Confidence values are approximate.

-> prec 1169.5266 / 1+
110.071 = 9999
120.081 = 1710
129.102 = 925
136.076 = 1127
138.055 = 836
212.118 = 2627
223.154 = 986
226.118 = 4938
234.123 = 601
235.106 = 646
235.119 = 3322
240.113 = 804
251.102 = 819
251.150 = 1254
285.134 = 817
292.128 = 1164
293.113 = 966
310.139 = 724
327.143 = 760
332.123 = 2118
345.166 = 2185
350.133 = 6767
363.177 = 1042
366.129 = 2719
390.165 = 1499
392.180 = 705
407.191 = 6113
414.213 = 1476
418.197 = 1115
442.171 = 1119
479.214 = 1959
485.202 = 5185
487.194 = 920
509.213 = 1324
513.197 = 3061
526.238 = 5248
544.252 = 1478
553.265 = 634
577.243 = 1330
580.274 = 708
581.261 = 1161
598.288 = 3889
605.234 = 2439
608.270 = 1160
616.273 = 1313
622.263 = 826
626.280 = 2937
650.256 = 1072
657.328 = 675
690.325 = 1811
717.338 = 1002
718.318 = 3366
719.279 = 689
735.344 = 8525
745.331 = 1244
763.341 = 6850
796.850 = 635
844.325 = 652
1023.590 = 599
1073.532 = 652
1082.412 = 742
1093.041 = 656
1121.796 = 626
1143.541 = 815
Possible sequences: {"FSDYLHPQY": 0.99}
Chemical formula: C56H72N12O16 | Mass error: +0.3 ppm | Explained intensity: 60% | Bond coverage: 6 of 8 | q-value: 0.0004 | Protein match: Cell cycle progression protein 1 (CCPG1, Q9ULG6) | Protein positions: 566-574 | Organism: Homo sapiens | Neutral mass: 1168.519 Da
What each peak is: {"imm. H": 110.071, "imm. F": 120.081, "imm. Y": 136.076, "b2": 235.106, "y2-18": 292.128, "y2": 310.139, "b3": 350.133, "internal-HPQ": 363.177, "internal-SDY": 366.129, "internal-DYL": 392.180, "y3": 407.191, "internal-YLH": 414.213, "internal-SDYL": 479.214, "a4": 485.202, "b4": 513.197, "y4-18": 526.238, "y4": 544.252, "a5": 598.288, "b5-18": 608.270, "b5": 626.280, "y5": 657.328, "a6": 735.344, "b6-18": 745.331, "b6": 763.341}

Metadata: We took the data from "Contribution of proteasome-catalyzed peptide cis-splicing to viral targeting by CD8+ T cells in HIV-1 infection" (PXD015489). The sample was obtained from Homo sapiens. Recorded for this sample: strain: C8166; material: T cell line cells; treatment: uninfected; extract: HLA class I-bound peptides (W6/32 immunoprecipitation). Data were acquired on peptides that had not been treated with a protease. The measurements were made on Orbitrap Fusion Lumos.